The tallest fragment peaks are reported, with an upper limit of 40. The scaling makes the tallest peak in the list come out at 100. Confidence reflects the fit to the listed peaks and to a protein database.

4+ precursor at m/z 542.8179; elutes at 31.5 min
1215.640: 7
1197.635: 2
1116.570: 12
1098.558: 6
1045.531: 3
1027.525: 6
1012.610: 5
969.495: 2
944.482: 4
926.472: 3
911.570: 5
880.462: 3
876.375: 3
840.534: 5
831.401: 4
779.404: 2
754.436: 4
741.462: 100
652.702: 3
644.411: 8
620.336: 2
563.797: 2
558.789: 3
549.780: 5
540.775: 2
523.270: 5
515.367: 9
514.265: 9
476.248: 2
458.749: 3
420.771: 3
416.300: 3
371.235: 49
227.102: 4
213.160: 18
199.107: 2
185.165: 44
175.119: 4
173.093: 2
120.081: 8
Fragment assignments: 175.119 -> y1 | 416.300 -> y3 | 515.367 -> y4 | 644.411 -> y5 | 741.462 -> y6 | 371.235 -> y6++ | 840.534 -> y7 | 420.771 -> y7++ | 911.570 -> y8 | 1012.610 -> y9 | 754.436 -> y14++ | 652.702 -> y18+++ | 213.160 -> b2 | 620.336 -> b12-H2O++ | 185.165 -> a2 | 173.093 -> internal-TA | 199.107 -> internal-PE-CO | 227.102 -> internal-PE | 120.081 -> immonium F
What it could be:
* IVFTSLHGTSITAVPEVLKR (confidence 99%)
Formula: C99H166N26O28; Calculated mass: 2167.2365 Da; Precursor error: +2.8 ppm; Matched intensity: 75%; Bonds covered: 10 of 19; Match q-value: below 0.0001; Observed mass: 2167.242 Da; Order not fixed by the main ion series: I1-V2, F3-L6, H7-I11, L18-K19

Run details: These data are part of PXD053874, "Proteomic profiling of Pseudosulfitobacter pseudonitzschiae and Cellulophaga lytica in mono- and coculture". Organisms in this study: Cellulophaga lytica and Pseudosulfitobacter pseudonitzschiae. Enzyme: trypsin. Run on Orbitrap Exploris 480, fragmented with HCD.